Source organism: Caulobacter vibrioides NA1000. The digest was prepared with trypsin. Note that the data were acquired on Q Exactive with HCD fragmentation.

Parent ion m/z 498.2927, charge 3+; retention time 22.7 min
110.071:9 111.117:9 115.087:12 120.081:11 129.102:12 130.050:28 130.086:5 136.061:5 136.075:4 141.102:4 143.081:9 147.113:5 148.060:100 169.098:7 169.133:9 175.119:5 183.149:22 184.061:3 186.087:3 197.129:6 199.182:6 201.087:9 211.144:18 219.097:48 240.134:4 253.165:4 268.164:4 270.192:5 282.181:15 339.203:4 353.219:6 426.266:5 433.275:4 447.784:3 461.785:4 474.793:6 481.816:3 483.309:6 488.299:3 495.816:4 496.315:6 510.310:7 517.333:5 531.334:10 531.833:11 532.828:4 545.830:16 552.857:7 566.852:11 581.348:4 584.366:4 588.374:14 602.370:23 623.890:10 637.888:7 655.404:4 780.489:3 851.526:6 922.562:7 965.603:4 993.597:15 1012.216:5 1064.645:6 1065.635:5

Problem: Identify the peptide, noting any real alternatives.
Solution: LRWKPVAAAPLAAE
Confidence in the match: confident

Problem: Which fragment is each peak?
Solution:
115.087,int(AA-CO)
130.050,y1-H2O+
141.102,int(AP-CO)
143.081,int(AA)
148.060,y1+
169.098,int(AP)
169.133,int(PV-CO)
183.149,int(PL-CO)
197.129,int(PV)
201.087,y2-H2O+
211.144,int(PL)
219.097,y2+
240.134,int(AAP)
253.165,b2-NH3+
268.164,int(PVA)
270.192,b2+
282.181,int(APL)
339.203,int(PVAA)
353.219,int(AAPL)
426.266,b7++
461.785,b8++
488.299,b9-H2O++
545.830,b10++
584.366,b4+
602.370,b11++
637.888,b12++
780.489,b6+
851.526,b7+
922.562,b8+
965.603,a9+
993.597,b9+

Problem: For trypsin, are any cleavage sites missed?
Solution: The number of missed sites is 1: after R2.

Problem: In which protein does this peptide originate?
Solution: Probable glycine dehydrogenase (decarboxylating) subunit 2 (gcvPB, Q9A354), residues 511 to 524.